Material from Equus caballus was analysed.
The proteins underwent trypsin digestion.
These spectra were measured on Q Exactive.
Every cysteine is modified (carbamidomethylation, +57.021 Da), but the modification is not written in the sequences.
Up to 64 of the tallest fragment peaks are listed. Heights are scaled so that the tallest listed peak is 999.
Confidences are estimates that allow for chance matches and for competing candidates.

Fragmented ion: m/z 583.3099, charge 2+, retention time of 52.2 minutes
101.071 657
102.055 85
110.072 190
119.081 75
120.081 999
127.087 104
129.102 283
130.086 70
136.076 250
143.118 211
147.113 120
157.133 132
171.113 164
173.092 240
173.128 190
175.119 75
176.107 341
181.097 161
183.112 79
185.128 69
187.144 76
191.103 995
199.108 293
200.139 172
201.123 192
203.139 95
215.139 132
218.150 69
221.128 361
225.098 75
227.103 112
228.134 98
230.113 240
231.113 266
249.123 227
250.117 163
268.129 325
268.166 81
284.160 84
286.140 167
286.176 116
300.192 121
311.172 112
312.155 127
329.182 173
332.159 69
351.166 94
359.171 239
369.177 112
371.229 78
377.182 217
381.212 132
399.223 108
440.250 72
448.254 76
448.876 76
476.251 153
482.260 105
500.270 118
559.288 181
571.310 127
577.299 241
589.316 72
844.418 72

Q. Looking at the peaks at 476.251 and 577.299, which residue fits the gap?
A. A residue mass of 101.048, that of threonine (T), matches the observed gap of 101.048.

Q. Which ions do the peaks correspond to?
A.
191.10,y2
589.32,y6
249.12,b2
377.18,b3
476.25,b4
577.30,b5
173.09,y2-H2O
286.18,y3-H2O
571.31,y6-H2O
231.11,b2-H2O
359.17,b3-H2O
559.29,b5-H2O
844.42,b8-H2O
221.13,a2
448.25,a4
268.13,internal PTS-H2O
286.14,internal PTS
311.17,internal TQV-H2O
329.18,internal TQV
399.22,internal VTPT
500.27,internal PTSLT
101.07,Imm-Q
120.08,Imm-F

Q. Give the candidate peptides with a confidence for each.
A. FTQVTPTSLTA
Estimated probability: 0.99

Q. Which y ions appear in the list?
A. y2 and y6.

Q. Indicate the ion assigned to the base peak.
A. That peak, m/z 120.081, is Imm-F: the immonium ion of phenylalanine.

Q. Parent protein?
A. Fibronectin (FN1, Q28377), residues 1821 to 1831.

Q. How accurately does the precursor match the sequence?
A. Referenced to the computed m/z of 583.3086, the error is +2.2 ppm.